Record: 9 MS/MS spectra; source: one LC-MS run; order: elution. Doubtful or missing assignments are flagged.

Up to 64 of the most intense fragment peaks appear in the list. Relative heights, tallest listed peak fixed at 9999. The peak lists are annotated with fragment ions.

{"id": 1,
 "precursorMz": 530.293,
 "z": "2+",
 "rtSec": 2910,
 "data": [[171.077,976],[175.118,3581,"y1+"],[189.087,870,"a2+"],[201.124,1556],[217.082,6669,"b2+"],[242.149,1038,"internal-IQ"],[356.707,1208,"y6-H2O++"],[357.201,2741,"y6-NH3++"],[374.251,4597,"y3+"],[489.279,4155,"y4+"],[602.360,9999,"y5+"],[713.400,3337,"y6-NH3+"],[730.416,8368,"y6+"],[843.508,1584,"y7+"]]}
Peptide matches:
#1 TDIQIDGK(me)R, probability 0.85
Mods: methylation on K8; Elemental formula: C44H78N14O16; Explained intensity: 95%; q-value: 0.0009; Neutral mass: 1058.571 Da; Residues whose order the peaks leave open: T1-D2, G7-K8

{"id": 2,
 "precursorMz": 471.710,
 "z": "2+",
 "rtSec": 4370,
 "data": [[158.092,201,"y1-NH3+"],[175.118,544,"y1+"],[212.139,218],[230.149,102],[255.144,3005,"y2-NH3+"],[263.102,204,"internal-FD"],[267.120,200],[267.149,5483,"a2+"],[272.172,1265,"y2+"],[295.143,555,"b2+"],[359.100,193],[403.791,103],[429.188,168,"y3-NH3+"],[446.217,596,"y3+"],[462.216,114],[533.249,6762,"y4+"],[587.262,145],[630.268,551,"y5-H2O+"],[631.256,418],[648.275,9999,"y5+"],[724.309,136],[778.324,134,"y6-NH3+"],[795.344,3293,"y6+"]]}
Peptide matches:
#1 FFDSC(pam)PR, probability 0.90
Mods: propionamide on C5; Elemental formula: C42H59N11O12S; Explained intensity: 95%; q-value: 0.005; Neutral mass: 941.405 Da; Residues whose order the peaks leave open: none

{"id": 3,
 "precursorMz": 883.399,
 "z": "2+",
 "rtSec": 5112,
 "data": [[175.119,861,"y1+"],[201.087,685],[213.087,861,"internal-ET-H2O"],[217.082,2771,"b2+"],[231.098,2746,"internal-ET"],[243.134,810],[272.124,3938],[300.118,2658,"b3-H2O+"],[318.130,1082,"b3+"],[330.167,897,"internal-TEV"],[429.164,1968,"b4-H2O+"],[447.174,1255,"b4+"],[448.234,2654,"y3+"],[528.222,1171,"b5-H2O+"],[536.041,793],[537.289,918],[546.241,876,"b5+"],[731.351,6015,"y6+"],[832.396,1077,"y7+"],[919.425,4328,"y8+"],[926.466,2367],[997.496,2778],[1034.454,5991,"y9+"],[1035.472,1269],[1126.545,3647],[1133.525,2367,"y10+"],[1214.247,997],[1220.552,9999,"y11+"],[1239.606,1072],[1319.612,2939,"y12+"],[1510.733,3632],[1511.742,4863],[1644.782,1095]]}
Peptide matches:
#1 SETEVSVDSTPADC(pam)VR, probability 0.75
Neutral mass: 1764.783 Da

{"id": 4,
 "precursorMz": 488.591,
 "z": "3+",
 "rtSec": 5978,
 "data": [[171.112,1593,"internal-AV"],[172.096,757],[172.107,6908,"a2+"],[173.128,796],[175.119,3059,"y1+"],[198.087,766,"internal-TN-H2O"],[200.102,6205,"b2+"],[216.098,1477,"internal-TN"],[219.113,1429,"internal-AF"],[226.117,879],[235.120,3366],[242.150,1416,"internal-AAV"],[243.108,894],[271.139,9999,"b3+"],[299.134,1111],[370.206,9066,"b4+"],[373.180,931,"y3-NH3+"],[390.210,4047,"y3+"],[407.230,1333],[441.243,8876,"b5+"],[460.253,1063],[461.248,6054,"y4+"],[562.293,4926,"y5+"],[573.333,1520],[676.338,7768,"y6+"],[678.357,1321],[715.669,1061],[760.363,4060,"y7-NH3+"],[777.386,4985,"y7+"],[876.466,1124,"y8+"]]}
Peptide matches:
#1 (cam)-AAAVAFVTNTASQR, probability 0.75
Neutral mass: 1462.751 Da

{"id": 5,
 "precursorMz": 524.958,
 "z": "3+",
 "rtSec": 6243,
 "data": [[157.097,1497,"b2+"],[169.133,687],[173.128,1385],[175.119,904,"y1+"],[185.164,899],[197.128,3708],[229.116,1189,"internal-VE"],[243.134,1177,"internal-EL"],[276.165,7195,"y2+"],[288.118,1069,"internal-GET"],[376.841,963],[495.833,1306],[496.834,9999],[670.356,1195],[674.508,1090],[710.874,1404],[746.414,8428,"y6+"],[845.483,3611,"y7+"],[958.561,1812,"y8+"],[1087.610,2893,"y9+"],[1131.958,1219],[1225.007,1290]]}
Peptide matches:
#1 VGETVELVGIK(cam)DTR, probability 0.35
#2 VGETVELVGIKD(cam)TR, probability 0.35
The doubt is over which residue is modified.
Neutral mass: 1571.852 Da

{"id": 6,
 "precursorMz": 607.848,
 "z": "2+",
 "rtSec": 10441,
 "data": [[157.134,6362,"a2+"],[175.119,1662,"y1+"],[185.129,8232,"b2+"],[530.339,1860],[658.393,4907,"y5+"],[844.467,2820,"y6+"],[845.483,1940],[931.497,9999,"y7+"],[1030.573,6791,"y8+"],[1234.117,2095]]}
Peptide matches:
#1 ALVSWNE(me)IIR, probability 0.80
Neutral mass: 1213.681 Da

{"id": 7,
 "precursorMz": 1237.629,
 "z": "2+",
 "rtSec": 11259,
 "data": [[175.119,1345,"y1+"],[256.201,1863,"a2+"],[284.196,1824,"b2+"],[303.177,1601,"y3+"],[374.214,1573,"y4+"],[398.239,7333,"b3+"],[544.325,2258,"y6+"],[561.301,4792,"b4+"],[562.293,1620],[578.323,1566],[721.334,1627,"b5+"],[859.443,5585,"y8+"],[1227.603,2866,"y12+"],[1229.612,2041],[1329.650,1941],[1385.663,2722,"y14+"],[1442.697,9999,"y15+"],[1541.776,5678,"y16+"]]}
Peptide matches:
#1 (cam)-LINYC(cam)LVVGGTGPVDEWGIAGAR, probability 0.75
Neutral mass: 2473.243 Da

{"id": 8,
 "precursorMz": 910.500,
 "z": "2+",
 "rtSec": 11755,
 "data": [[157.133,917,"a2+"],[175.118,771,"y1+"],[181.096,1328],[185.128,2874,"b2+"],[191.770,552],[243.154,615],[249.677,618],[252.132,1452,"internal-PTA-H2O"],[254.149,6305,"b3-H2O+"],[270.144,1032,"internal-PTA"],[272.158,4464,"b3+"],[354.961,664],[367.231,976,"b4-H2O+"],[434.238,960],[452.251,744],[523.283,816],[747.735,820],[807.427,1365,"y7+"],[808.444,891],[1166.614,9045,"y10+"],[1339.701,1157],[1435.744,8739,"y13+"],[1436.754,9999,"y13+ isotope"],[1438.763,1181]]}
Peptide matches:
#1 ALSLPTAPYVEALTFAR, probability 0.85
Mods: none; Elemental formula: C85H134N20O24; Explained intensity: 82%; Neutral mass: 1818.985 Da; Residues whose order the peaks leave open: A1-L2, P5-A7, P8-V10, E11-A16

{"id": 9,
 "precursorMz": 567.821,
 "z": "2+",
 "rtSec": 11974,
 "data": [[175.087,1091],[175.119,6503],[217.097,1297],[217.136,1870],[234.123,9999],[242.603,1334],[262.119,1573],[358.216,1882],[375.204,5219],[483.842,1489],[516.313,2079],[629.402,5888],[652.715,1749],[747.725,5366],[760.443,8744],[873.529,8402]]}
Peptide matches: unidentified
Neutral mass: 1133.627 Da

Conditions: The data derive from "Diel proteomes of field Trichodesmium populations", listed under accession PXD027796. The sample was digested using trypsin. Data were collected on Q Exactive HF.